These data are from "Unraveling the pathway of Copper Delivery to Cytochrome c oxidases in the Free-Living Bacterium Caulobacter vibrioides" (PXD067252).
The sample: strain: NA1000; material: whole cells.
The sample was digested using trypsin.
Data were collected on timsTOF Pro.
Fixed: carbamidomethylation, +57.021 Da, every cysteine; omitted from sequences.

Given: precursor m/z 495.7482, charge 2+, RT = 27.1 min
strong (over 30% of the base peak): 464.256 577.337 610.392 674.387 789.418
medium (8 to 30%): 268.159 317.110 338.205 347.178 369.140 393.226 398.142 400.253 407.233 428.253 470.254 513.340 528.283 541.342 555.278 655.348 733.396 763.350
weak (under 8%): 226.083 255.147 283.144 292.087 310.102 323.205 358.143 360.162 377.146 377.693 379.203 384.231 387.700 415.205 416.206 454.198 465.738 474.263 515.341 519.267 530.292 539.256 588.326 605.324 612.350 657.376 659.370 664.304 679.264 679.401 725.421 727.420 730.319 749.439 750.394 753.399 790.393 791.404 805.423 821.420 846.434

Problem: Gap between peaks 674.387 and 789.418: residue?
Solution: Measured gap 115.031 versus residue mass 115.027: a match to aspartate (D).

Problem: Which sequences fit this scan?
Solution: SNDPLGM[Oxidation]IK
Conf.: secure
Close rivals: none

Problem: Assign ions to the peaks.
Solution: b3 at 317.11 | y4-CH4SO at 400.25 | y3 at 407.23 | int PLGM[Oxidation] at 415.21 | y4 at 464.26 | y5-CH4SO at 513.34 | int PLGM[Oxidation]I at 528.28 | y5 at 577.34 | y6-CH4SO at 610.39 | y6 at 674.39 | y7-CH4SO at 725.42 | y7 at 789.42

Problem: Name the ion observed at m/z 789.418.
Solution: m/z 789.418 is y7: the last 7 residues (DPLGMIK), charge 1+.

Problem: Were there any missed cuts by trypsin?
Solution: Missed sites: 0.